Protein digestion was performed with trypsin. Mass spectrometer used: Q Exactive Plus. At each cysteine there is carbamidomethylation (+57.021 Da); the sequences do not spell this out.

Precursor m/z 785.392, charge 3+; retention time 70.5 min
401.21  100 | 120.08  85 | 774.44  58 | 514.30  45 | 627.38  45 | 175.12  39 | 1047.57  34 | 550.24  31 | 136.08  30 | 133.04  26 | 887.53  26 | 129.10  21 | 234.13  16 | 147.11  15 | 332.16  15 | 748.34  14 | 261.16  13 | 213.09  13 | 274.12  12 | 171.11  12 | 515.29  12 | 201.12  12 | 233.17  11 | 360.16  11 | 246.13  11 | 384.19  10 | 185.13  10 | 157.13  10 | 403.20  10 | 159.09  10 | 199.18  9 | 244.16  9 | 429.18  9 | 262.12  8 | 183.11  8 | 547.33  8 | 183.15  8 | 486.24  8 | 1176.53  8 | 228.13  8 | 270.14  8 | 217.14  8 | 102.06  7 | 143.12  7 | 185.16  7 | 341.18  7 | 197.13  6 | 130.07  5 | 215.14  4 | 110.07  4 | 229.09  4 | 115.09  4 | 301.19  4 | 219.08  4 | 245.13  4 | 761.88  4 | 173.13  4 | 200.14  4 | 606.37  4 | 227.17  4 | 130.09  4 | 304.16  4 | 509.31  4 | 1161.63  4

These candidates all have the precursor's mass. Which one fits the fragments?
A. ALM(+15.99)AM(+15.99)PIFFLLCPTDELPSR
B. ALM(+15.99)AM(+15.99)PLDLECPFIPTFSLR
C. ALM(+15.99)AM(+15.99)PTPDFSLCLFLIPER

ALM(+15.99)AM(+15.99)PTPDFSLCLFLIPER, labeled C.

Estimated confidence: 0.99
Peak annotations:
102.06 immonium E
120.08 immonium F
133.04 immonium C(cam)
157.13 a2
173.13 internal SL-CO
175.12 y1
183.11 internal SL-H2O
185.13 b2
199.18 internal LI-CO
201.12 internal SL
213.09 internal PD
219.08 internal M(+15.99)A
227.17 internal LI
233.17 internal LF-CO
246.13 internal LC-CO
261.16 internal LF
274.12 internal LC
304.16 y2
332.16 b3
360.16 internal PDF
384.19 y3-NH3
401.21 y3
403.20 b4
486.24 b5-CH4SO
514.30 y4
550.24 b5
627.38 y5
748.34 b7
774.44 y6
887.53 y7
1047.57 y8
1176.53 b11-H2O